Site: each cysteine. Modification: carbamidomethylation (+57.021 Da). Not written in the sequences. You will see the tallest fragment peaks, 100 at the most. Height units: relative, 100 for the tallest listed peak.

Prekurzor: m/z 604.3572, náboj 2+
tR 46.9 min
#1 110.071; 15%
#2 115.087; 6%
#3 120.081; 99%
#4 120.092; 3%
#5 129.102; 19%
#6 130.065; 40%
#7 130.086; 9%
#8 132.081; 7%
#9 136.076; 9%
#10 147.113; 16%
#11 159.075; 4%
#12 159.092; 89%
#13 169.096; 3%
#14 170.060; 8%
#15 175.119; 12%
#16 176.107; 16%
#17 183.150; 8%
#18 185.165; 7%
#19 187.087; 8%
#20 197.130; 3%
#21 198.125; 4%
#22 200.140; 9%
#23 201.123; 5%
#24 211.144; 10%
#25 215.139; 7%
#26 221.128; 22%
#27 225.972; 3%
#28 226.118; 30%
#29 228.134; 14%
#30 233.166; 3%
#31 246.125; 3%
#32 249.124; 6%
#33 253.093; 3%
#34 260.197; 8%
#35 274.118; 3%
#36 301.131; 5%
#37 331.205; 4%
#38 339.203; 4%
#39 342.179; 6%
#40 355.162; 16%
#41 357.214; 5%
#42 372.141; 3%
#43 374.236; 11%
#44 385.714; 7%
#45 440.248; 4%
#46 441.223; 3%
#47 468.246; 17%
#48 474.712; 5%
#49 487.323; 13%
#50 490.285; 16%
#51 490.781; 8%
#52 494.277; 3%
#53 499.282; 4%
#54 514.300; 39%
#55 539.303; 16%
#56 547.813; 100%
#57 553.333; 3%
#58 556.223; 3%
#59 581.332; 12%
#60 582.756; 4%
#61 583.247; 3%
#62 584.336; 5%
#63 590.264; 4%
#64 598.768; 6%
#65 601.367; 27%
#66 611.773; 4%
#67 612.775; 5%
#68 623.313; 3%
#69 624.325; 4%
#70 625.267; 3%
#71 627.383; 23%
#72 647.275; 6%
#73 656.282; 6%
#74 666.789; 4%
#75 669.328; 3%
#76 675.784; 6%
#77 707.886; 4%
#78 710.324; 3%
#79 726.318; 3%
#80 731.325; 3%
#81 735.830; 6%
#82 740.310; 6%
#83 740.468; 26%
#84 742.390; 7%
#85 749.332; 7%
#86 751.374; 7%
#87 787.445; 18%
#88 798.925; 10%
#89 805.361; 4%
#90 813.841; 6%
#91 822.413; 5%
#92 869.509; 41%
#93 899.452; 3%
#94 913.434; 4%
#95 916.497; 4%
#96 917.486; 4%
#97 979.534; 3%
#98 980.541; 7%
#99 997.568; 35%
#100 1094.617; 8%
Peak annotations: y1 at 175.119, y4 at 514.300, y5 at 627.383, y6 at 740.468, y7 at 869.509, y8 at 997.568, y9 at 1094.617, y9++ at 547.813, b2 at 211.144, b3 at 339.203, b4 at 468.246, b5 at 581.332, y8-NH3 at 980.541, y8-H2O++ at 490.285, y9-NH3++ at 539.303, a2 at 183.150, a4 at 440.248, a5 at 553.333, int. PQE at 355.162
What it could be:
1. IPQELLPIER, probability 99%
Molecular formula: C55H94N14O16; Calculated mass: 1206.6972 Da; Matched intensity: 34%; Cleavages seen: 7 of 9; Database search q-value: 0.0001; Order taken from the database: P7-E9

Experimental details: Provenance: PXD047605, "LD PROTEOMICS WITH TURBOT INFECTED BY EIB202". The sample originates from Scophthalmus maximus. Sample conditions: material: liver lipid droplets; time: 48 hours post-injection; treatment: PBS injection (control). The digest was prepared with trypsin. Tandem mass spectra were obtained on Q Exactive HF by means of HCD fragmentation.